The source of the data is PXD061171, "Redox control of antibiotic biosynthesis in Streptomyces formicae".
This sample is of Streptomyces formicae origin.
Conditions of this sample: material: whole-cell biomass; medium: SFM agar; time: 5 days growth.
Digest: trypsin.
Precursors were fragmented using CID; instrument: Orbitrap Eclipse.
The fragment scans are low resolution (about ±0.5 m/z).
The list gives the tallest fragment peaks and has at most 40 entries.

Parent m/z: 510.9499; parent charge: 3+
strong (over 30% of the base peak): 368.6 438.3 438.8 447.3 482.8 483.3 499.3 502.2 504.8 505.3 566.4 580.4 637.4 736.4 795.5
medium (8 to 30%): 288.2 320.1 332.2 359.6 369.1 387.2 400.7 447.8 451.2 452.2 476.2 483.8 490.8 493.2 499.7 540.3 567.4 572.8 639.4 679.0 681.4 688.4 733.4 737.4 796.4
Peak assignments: 288.2: y(2), 387.2: y(3), 502.2: y(4), 639.4: y(5), 320.1: y(5)++, 736.4: y(6), 368.6: y(6)++, 476.2: y(8)++, 540.3: y(10)++, 580.4: b(3), 681.4: b(4), 795.5: b(5), 572.8: b(8)++, 679.0: b(10)++, 505.3: precursor-H2O+++, 737.4: y(6) isotope, 796.4: b(5) isotope
What it could be:
#1 [+304.2071]-FGATNPHDVLR - 0.99
Modifications: a TMTpro tag on the N-terminus; Monoisotopic mass: 1529.8275 Da; Explained intensity: 42%; Taxon: Streptomyces formicae; Precursor neutral mass: 1529.828 Da; Order not shown by the fragments: G2-A3